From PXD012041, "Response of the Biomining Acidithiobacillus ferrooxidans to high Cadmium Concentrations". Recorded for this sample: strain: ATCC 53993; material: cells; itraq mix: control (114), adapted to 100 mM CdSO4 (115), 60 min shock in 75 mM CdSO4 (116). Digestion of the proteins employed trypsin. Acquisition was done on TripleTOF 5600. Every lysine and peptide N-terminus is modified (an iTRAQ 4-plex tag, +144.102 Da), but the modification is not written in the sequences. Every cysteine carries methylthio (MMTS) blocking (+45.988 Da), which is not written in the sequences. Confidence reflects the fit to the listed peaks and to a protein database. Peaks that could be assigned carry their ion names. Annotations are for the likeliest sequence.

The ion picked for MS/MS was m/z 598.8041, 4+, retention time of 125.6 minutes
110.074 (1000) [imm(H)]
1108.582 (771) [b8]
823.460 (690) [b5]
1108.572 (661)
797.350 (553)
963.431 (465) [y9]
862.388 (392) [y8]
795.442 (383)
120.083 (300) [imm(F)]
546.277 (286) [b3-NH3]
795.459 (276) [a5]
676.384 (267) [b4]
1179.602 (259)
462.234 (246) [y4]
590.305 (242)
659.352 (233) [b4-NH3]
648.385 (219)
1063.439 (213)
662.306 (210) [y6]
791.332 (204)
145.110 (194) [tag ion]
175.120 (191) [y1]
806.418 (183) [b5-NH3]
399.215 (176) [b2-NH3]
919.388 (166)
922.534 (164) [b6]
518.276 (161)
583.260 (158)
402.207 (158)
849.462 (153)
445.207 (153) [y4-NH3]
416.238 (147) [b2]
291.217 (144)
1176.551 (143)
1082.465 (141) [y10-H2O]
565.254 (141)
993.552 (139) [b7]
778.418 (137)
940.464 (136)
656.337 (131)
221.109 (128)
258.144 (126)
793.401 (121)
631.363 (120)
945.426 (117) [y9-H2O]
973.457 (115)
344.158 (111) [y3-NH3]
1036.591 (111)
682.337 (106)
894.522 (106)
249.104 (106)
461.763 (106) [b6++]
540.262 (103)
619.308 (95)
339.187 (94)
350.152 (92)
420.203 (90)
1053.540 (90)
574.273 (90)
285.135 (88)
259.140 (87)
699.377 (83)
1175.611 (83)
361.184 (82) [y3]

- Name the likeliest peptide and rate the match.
  DRFLFVADAIHTAEAETGER
Estimated probability: 99%

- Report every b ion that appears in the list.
  b2, b4, b5, b6, b7 and b8.

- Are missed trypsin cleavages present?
  Missed sites: 1, after R2.